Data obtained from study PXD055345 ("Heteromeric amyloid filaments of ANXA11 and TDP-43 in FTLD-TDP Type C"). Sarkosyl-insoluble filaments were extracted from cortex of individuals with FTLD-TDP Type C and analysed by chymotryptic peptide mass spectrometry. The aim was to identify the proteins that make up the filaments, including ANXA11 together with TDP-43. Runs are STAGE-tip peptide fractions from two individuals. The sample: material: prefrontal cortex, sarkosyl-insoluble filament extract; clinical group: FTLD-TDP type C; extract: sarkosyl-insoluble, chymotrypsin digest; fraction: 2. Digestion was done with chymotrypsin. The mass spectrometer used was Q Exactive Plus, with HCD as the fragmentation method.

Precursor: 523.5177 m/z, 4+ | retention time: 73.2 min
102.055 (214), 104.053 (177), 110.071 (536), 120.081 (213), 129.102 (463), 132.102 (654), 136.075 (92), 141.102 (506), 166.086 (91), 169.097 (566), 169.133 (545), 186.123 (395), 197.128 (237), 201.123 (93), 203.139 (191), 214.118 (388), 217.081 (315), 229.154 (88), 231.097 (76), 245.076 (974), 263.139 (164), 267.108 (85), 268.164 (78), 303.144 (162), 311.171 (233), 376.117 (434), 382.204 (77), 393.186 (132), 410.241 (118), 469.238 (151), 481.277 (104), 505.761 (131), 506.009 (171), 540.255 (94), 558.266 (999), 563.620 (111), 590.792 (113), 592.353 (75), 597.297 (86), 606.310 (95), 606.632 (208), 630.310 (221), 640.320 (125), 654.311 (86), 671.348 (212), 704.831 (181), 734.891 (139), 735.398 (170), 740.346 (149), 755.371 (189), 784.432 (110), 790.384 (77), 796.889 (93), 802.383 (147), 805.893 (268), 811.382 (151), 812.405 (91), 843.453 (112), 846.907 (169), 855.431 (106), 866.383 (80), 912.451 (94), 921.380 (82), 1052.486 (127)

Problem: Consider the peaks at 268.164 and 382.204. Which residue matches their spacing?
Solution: The residue matching the gap of 114.040 is asparagine (N), residue mass 114.043.

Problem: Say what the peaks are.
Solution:
- y1 +L, 132.102
- y2 +A, 203.139
- y4 +HE, 469.238
- y7 +EMH, 866.383
- y9 +SV, 1052.486
- y10 2+ +K, 590.792
- y11 2+ +V, 640.320
- y13 2+ +TE, 755.371
- y14 2+ +T, 805.893
- y15 2+ +V, 855.431
- y16 2+ +N, 912.451
- y18 4+ +PV, 505.761
- b2 +AP, 169.097
- b3 +V, 268.164
- b4 +N, 382.204
- b5 +V, 481.277
- b8 +TTE, 812.405
- b17 3+, 630.310
- y14-H2O 2+, 796.889
- y15-NH3 2+, 846.907
- a2, 141.102
- int. PVN, 311.171
- int. PVNV, 410.241
- immonium E, 102.055
- immonium M, 104.053
- immonium H, 110.071
- y18 4+ isotope, 506.009

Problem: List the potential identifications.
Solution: APVNVTTEVKSVEMHHEAL
Conf.: 99%